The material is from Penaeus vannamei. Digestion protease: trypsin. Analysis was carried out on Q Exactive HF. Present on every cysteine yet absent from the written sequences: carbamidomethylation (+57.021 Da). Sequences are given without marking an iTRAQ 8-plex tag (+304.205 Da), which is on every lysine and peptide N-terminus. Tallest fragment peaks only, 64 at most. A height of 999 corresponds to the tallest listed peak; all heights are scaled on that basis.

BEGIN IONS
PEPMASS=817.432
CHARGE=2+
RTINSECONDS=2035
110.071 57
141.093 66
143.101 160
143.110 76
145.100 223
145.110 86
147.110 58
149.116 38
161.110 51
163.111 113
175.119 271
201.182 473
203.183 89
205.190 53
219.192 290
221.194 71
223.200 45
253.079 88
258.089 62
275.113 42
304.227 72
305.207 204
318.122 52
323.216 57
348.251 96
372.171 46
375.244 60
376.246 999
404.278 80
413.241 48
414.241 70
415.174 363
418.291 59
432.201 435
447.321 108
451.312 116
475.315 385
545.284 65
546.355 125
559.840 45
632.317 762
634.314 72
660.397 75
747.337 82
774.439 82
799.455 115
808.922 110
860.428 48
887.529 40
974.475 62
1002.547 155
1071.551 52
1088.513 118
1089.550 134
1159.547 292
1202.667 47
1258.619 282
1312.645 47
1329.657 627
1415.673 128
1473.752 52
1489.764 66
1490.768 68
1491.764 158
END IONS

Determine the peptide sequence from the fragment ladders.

The precursor at m/z 817.432 with charge 2+ has a neutral mass of 1632.849 Da.

y series read C-terminus first; origin at water plus a proton (19.018):
y1 175.119: +156.101 = R
y3 432.201: +257.082 = a gap, perhaps C(+57.02) + P, or E + Q
y4 545.284: +113.083 = L/I
y5 632.317: +87.033 = S
y6 747.337: +115.020 = D
y7 860.428: +113.091 = L/I
y8 974.475: +114.047 = N
y9 1088.513: +114.038 = N
y10 1159.547: +71.034 = A
y11 1258.619: +99.072 = V
Between the last y ion and the whole peptide (MH+): 375.24 = A with the terminal +304.21

Here is the b series, read from the N-terminus and starting from a proton (1.007):
b1 376.246: +375.239 = A with the terminal +304.21
b2 475.315: +99.069 = V
b3 546.355: +71.040 = A
b4 660.397: +114.042 = N
b5 774.439: +114.042 = N
b6 887.529: +113.090 = L/I
b7 1002.547: +115.018 = D
b9 1202.667: +200.120 = a gap, perhaps L/I + S, or T + V
Going from the last b ion to the whole peptide (MH+ minus water): 413.18 = a stretch of undetermined residues

Reading, N- to C-terminus: AVANNLDSL[257.082]R (unresolved stretches are given as masses). L is written for L/I.

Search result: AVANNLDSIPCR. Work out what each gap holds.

PC[+57.0215] accounts for the 257.082 gap (calc. 257.083).
Calculated mass 1632.856 Da; observed 1632.849 Da.

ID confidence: firm, 99%
Peak identities:
* 175.119 = y1
* 432.201 = y3
* 545.284 = y4
* 632.317 = y5
* 747.337 = y6
* 860.428 = y7
* 974.475 = y8
* 1088.513 = y9
* 1159.547 = y10
* 1258.619 = y11
* 376.246 = b1
* 475.315 = b2
* 546.355 = b3
* 660.397 = b4
* 774.439 = b5
* 887.529 = b6
* 1002.547 = b7
* 1202.667 = b9
* 318.122 = y2-NH3
* 415.174 = y3-NH3
* 348.251 = a1
* 447.321 = a2
* 808.922 = p-NH3²⁺
* 258.089 = internal-PC